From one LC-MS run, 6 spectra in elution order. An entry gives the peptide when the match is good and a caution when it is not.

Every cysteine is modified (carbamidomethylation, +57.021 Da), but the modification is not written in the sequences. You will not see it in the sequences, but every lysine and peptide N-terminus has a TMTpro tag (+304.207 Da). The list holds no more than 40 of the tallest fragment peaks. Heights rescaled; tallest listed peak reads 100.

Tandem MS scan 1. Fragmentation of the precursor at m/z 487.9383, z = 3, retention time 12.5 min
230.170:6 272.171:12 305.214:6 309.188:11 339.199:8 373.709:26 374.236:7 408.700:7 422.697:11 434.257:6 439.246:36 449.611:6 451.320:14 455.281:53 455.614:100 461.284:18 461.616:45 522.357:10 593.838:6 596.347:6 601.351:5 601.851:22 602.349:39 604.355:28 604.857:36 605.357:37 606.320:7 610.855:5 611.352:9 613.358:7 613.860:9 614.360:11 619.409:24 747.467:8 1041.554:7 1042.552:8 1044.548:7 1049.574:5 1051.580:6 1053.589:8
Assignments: 455.281 precursor-H3PO4+++; 451.320 y(1); 309.188 b(3)-H3PO4++; 522.357 y(2); 747.467 y(4); 374.236 y(4)++; 305.214 whole tag
Sequences that fit:
* S[+79.9663]SRPQAK (50%)
* SS[+79.9663]RPQAK (40%)
Protein: Coiled-coil domain-containing protein 9 (CCDC9, Q9Y3X0)

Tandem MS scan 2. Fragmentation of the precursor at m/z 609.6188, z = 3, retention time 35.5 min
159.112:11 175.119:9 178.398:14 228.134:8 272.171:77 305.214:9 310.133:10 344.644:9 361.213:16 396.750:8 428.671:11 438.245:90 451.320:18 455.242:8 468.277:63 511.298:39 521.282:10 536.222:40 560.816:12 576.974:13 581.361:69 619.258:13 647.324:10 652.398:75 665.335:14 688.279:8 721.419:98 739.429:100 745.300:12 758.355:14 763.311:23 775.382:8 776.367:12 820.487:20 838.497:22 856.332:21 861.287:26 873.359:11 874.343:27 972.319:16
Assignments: 739.429 b(4); 721.419 b(4)-H2O; 438.245 y(4)-H3PO4; 272.171 y(2); 652.398 b(3); 581.361 b(2); 468.277 b(1); 536.222 y(4); 861.287 y(7); 763.311 y(7)-H3PO4; 838.497 b(5); 820.487 b(5)-H2O; 972.319 y(8)-NH3; 619.258 y(5)-H3PO4; 310.133 y(5)-H3PO4++; 175.119 y(1); 305.214 whole tag; 228.134 VQ internal
Sequences that fit:
* YIASVQGST[+79.9663]PS[+79.9663]PR (98%)
Modifications: phosphorylation on T9 and phosphorylation on S11; Precursor error: +0.5 ppm; Backbone bonds with an ion: 9 of 12; Protein: E3 SUMO-protein ligase RanBP2 (RANBP2, P49792); Residues the ladder does not order: G7-T9, P10-S11

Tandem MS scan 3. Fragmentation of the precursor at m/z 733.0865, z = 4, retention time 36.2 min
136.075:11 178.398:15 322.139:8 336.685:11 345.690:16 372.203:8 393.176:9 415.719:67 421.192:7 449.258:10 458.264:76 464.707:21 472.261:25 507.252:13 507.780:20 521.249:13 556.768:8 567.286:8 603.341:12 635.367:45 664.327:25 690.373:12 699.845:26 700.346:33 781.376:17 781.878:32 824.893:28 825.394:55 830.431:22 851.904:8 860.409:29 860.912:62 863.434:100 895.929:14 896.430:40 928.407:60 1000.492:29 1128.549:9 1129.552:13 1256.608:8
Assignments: 863.434 y(8); 928.407 b(6)-H3PO4; 700.346 y(13)++ M+1; 781.878 y(14)++ M+1; 860.409 y(16)++; 1000.492 y(9); 824.893 y(15)++; 699.845 y(13)++; 664.327 y(12)++; 781.376 y(14)++; 895.929 y(17)++; 521.249 y(14)+++; 603.341 b(3)-H3PO4; 690.373 b(4)-H3PO4; 136.075 Y immonium; 1128.549 y(10); 393.176 AASY internal; 322.139 ASY internal; 851.904 y(16)-NH3++; 1256.608 y(11); 567.286 y(5)
Sequences that fit:
* TQS[+79.9663]SAS[+79.9663]LAASYAAQQHPQAAASYR (45%)
* T[+79.9663]QSSAS[+79.9663]LAASYAAQQHPQAAASYR (35%)
* TQSS[+79.9663]AS[+79.9663]LAASYAAQQHPQAAASYR (10%)
Protein: RNA-binding protein 14 (RBM14, Q96PK6)

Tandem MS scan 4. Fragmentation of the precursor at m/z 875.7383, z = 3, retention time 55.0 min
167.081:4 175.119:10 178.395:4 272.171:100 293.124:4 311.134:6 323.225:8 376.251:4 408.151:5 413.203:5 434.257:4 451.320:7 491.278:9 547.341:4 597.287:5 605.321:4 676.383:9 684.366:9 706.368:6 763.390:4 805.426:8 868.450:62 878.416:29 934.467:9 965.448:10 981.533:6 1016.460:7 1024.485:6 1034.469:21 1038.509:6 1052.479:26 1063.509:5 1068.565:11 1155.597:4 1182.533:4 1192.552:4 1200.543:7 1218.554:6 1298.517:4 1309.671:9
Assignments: 272.171 y(2); 868.450 y(8); 878.416 b(7); 1052.479 b(9); 1034.469 b(9)-H2O; 1068.565 y(10); 175.119 y(1); 965.448 b(8); 1309.671 y(13); 684.366 y(6); 491.278 b(2); 981.533 y(9); 1218.554 b(11)-H3PO4; 1024.485 a(9); 706.368 b(5); 413.203 PLSD internal; 597.287 PSPLSD internal; 1298.517 b(11)-H2O; 376.251 b(1); 1155.597 y(11); 763.390 b(6); 605.321 b(4)
Sequences that fit:
* ADGGTGDSSPS[+79.9663]PGSSLPSPLSDPR (95%)
* ADGGTGDSS[+79.9663]PSPGSSLPSPLSDPR (5%)
Modifications: phosphorylation on S11; Precursor error: +0.1 ppm; Backbone bonds with an ion: 16 of 23; Protein: Protein bicaudal D homolog 2 (BICD2, Q8TD16); Residues the ladder does not order: P10-S11, P12-G13, P17-S18, P19-D22

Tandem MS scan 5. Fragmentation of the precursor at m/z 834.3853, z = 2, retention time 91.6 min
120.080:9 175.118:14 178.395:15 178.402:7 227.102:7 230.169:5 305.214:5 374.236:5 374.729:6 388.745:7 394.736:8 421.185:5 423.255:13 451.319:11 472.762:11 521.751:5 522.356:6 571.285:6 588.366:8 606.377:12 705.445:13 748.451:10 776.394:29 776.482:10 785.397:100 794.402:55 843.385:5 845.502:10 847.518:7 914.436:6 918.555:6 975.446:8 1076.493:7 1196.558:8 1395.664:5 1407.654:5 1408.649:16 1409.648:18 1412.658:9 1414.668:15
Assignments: 785.397 precursor-H3PO4++; 794.402 b(5)-H3PO4; 776.394 y(6); 175.118 y(1); 120.080 F immonium; 1196.558 y(10); 1395.664 b(10)-H3PO4; 421.185 y(3); 305.214 whole tag
Sequences that fit:
* S[+79.9663]GTFDLLEMDR (90%)
Modifications: phosphorylation on S1; Precursor error: -2.3 ppm; Backbone bonds with an ion: 4 of 10; Protein: 4'-phosphopantetheine phosphatase (PANK4, Q9NVE7); Residues the ladder does not order: G2-D5, L6-E8, M9-D10

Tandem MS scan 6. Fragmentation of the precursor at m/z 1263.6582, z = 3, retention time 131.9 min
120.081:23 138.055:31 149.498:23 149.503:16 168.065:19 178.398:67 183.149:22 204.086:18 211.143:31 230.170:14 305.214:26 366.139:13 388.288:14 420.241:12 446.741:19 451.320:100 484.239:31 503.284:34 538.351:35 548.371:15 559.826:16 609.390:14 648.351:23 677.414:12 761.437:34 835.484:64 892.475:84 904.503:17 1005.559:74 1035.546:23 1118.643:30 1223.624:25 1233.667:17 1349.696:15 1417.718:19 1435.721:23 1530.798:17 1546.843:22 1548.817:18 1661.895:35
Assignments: 451.320 y(1); 892.475 b(5); 1005.559 b(6); 835.484 y(5); 538.351 y(2); 1661.895 b(12); 761.437 b(4); 211.143 LP internal; 484.239 PLASD internal; 1118.643 b(7); 305.214 whole tag; 1223.624 y(9)-H3PO4; 648.351 b(3); 1035.546 y(7)-H3PO4; 1435.721 b(10); 1546.843 y(12)-H3PO4; 183.149 LP-CO internal; 1417.718 b(10)-H2O; 1548.817 b(11); 1233.667 b(8); 1530.798 b(11)-H2O; 904.503 y(6)-H3PO4; 609.390 y(3); 420.241 b(1)
Sequences that fit:
* DLDLMLLDDSLLPLASDPLLSTMS[+79.9663]PEASK (99%)
Modifications: phosphorylation on S24; Precursor error: +3.0 ppm; Backbone bonds with an ion: 14 of 28; Protein: Transcription factor EB (TFEB, P19484); Residues the ladder does not order: L2-D3, D9-S10, P13-S24, P25-E26

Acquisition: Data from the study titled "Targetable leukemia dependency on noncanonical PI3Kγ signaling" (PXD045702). The sample was sourced from Homo sapiens. The sample: extract: phosphopeptide enrichment (Fe-NTA). The digest was prepared with trypsin. Run on Orbitrap Fusion Lumos, fragmented with HCD.